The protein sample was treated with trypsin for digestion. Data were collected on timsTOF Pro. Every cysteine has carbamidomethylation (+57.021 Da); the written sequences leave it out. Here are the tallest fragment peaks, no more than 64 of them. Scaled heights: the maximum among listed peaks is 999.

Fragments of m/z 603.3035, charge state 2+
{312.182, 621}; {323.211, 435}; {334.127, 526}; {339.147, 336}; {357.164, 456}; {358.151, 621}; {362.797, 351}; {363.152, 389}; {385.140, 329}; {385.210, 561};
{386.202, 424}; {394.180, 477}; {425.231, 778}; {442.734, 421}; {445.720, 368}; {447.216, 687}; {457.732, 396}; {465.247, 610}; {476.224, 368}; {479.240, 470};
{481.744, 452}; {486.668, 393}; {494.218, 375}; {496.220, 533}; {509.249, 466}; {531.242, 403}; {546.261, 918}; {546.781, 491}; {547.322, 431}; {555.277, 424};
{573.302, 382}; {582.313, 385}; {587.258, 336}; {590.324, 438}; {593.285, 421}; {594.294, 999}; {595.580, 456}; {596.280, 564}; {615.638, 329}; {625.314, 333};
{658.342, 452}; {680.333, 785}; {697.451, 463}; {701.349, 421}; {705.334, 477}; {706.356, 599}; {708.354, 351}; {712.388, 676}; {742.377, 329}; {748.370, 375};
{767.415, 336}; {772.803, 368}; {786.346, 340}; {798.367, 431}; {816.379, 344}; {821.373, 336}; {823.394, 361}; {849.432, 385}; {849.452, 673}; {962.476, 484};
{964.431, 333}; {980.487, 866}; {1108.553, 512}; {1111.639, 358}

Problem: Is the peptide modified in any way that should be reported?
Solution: No, there is none to report.

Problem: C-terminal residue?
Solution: Lysine, i.e. K.

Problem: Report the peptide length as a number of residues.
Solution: Residue count: 10.

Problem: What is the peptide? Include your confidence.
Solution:
1. PQMHVIDHTK: high, 98%

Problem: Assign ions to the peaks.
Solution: b3-H2O (339.147) | b3 (357.164) | y7^2 (425.231) | int HVID (465.247) | y8-H2O^2 (481.744) | b4 (494.218) | y9-NH3^2 (546.261) | b5 (593.285) | p-H2O^2 (594.294) | y6 (712.388) | y7 (849.452) | y8-H2O (962.476) | y8 (980.487) | y9 (1108.553)

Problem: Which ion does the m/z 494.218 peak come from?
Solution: The peak at m/z 494.218 belongs to b4, i.e. the first 4 residues (PQMH), charge 1+.